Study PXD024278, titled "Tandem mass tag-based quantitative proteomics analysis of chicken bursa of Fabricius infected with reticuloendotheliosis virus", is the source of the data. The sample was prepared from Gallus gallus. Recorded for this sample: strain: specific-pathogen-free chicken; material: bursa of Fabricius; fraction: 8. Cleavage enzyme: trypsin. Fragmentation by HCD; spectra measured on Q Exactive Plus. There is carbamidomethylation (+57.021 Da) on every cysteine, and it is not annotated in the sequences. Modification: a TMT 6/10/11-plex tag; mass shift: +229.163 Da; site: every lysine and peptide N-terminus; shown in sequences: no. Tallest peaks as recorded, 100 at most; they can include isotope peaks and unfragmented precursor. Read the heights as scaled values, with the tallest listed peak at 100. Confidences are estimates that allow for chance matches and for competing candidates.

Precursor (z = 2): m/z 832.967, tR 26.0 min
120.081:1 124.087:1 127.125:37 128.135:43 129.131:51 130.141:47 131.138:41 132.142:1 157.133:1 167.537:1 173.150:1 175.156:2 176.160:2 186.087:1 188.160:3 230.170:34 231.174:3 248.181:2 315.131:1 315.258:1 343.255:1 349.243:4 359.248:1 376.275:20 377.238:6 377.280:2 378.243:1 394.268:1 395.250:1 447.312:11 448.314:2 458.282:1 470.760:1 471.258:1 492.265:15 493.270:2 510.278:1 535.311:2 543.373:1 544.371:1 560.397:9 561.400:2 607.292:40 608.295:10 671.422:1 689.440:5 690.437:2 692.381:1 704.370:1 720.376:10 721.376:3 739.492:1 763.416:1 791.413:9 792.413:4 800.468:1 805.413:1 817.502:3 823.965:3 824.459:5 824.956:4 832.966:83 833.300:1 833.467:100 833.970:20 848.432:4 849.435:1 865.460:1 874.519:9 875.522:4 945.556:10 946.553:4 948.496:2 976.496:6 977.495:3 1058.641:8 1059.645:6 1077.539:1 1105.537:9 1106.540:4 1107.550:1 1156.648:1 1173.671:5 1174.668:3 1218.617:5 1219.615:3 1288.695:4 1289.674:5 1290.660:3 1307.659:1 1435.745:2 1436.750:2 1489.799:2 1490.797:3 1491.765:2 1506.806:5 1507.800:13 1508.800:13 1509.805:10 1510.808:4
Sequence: FDDIAGQELAK 99%
Elemental formula: C69[13C]8H123N15[15N]2O23
Calculated monoisotopic mass: 1663.9187 Da
Bond coverage: 10 of 10
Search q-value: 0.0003
Protein: Spastin (SPAST, Q5ZK92)
Position in protein: 338-348
Observed mass: 1663.919 Da
Interpreted peaks:
376.28: y1
447.31: y2
560.40: y3
689.44: y4
817.50: y5
874.52: y6
945.56: y7
1058.64: y8
1173.67: y9
1288.70: y10
377.24: b1
492.27: b2
607.29: b3
720.38: b4
791.41: b5
848.43: b6
976.50: b7
1105.54: b8
1218.62: b9
359.25: y1-NH3
543.37: y3-NH3
800.47: y5-NH3
1156.65: y9-NH3
349.24: a1
692.38: a4
763.42: a5
948.50: a7
1077.54: a8
823.97: precursor-H2O++
824.46: precursor-NH3++
832.97: precursor++
186.09: int. GQ
315.13: int. GQE
120.08: Imm-F
230.17: intact tag
127.13: reporter
128.14: reporter
129.13: reporter
130.14: reporter
131.14: reporter
132.14: reporter M+1
231.17: intact tag M+1
377.28: y1 M+1
378.24: b1 M+1
448.31: y2 M+1
493.27: b2 M+1
561.40: y3 M+1
608.30: b3 M+1
690.44: y4 M+1
721.38: b4 M+1
792.41: b5 M+1
824.96: precursor-NH3++ M+1
833.47: precursor++ M+1
833.97: precursor++ M+2
849.44: b6 M+1
875.52: y6 M+1
946.55: y7 M+1
977.50: b7 M+1
1059.65: y8 M+1
1106.54: b8 M+1
1107.55: b8 M+2
1174.67: y9 M+1
1219.62: b9 M+1